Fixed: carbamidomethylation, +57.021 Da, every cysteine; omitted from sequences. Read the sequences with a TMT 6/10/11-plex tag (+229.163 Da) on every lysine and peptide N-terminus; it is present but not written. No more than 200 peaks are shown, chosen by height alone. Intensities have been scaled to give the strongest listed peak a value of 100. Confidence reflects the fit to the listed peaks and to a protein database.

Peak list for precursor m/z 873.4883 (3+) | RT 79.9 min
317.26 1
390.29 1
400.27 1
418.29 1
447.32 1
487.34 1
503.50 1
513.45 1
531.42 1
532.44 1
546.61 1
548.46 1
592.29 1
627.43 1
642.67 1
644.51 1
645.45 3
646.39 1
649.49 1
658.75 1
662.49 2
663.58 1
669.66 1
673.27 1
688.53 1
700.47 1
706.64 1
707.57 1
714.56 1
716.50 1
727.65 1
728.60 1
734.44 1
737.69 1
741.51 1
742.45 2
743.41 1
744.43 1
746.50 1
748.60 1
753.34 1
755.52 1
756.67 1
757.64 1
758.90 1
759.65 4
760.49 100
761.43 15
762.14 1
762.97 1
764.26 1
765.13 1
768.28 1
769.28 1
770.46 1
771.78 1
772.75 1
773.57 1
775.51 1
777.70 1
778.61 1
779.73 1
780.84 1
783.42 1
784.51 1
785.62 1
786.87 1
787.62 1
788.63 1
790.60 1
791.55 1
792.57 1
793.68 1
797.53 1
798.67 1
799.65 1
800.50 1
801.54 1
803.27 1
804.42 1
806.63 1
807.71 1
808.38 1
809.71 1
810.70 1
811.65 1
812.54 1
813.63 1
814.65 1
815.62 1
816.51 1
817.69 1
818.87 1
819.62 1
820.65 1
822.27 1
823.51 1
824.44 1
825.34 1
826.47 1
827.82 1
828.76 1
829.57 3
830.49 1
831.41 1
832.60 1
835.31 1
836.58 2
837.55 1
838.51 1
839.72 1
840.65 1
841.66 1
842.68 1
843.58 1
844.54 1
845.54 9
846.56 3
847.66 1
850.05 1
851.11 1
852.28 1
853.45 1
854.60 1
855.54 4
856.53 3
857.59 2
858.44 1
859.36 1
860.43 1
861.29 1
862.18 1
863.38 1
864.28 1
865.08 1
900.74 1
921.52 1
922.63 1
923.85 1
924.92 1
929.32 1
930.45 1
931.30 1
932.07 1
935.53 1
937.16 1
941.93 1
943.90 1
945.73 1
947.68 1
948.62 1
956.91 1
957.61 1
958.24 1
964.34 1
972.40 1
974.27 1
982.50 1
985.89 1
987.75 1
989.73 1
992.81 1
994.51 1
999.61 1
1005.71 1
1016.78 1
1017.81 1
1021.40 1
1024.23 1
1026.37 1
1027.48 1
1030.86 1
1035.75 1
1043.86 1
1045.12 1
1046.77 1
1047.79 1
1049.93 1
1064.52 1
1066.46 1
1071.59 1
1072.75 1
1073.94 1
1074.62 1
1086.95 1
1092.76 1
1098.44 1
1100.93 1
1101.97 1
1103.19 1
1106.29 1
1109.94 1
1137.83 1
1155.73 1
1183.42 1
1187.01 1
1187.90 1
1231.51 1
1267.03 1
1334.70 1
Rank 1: TEYEAVIGLETHVQLGTATK
Estimated probability: 60%
Observed mass: 2617.443 Da
Marked peaks: none made

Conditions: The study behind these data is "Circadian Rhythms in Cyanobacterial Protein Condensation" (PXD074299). Sample species: Synechococcus elongatus PCC 7942 = FACHB-805. Experimental condition: strain: PCC 7942; time: dawn; extract: insoluble pellet fraction. Cleavage enzyme: trypsin. Fragmentation was carried out by CID, with Orbitrap Fusion Lumos as the instrument. Fragment tolerance: 0.5 m/z.